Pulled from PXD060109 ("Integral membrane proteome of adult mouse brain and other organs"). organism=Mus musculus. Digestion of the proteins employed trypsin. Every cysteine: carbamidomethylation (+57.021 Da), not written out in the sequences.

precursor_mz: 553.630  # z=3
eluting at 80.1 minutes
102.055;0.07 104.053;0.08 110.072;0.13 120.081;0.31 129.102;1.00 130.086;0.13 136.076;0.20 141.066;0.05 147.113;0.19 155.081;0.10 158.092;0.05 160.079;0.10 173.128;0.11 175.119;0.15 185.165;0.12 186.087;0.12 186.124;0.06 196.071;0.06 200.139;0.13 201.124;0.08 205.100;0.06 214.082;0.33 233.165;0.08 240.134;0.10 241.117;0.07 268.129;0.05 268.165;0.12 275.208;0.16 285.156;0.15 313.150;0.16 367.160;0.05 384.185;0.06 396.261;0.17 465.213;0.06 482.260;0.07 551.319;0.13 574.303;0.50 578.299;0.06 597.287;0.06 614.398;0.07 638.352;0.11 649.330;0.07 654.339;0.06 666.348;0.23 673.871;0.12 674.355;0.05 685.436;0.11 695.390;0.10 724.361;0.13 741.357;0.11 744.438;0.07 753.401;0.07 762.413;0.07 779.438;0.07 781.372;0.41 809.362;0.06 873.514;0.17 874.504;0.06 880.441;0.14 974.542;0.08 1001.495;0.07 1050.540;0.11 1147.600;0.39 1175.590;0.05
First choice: (+27.99)-ANVAKPGLVDDFEKK
Estimated confidence: fairly high
Competing matches: none close
PTMs: formylation on the N-terminus
Formula: C74H119N19O24
Monoisotopic mass: 1657.8675 Da
Backbone bonds with an ion: 10 of 14
From protein: ATP synthase peripheral stalk subunit d, mitochondrial (Atp5pd, Q9DCX2)
Location: 59-73
Taxon: Mus musculus
Measured neutral mass: 1657.868 Da
Marked peaks:
ion	m/z
y1	147.113
y2	275.208
y4	551.319
y6	781.372
y7	880.441
y9	1050.540
y10	1147.600
y10 2+	574.303
y11 2+	638.352
y12 2+	673.871
b2	214.082
b3	313.150
b4	384.185
b8	779.438
y1-H2O	129.102
y1-NH3	130.086
b2-H2O	196.071
b4-NH3	367.160
b7-NH3	649.330
b8-NH3	762.413
a2	186.087
a3	285.156
internal PG	155.081
internal AK	200.139
internal PGL	268.165
internal VAKP	396.261
internal PGLVD	482.260
internal PGLVDD	597.287
imm E	102.055
imm F	120.081